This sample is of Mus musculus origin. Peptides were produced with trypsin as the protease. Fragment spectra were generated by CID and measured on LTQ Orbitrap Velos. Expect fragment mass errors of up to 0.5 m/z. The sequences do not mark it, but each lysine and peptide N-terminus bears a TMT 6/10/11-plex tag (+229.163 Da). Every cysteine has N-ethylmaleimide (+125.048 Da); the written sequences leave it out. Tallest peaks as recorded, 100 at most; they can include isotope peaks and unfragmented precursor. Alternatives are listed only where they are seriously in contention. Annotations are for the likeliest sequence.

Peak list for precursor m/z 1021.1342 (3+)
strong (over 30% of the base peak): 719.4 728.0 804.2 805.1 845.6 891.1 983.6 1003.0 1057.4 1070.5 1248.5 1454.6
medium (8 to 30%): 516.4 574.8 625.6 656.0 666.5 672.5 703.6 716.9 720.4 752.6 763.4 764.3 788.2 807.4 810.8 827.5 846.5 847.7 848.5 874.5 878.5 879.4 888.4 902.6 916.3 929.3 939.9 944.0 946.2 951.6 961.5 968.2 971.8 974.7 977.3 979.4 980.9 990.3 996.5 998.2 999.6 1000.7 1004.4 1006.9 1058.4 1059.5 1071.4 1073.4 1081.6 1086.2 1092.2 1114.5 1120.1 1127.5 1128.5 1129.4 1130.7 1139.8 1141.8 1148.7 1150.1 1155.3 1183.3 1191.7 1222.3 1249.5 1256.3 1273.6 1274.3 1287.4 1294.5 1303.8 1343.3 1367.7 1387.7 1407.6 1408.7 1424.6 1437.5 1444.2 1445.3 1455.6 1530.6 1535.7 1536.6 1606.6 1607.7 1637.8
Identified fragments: 1057.4 (y7); 1454.6 (y11); 728.0 (y11++); 763.4 (y12++); 827.5 (y13++); 1536.6 (b10); 1607.7 (b11); 804.2 (b11++); 1003.0 (b15++); 1222.3 (b18++); 1444.2 (b21++); 1058.4 (y7 iso1); 1455.6 (y11 iso1)
Proposed sequence: SPLYDN[Deamidated]CFLQAPDGQPLCTCDR
Confidence: 30%
Alternative assignments: SPLYDNCFLQ[Deamidated]APDGQPLCTCDR [10%]; SPLYDNCFLQAPDGQPLCTCDR at M+1 [5%]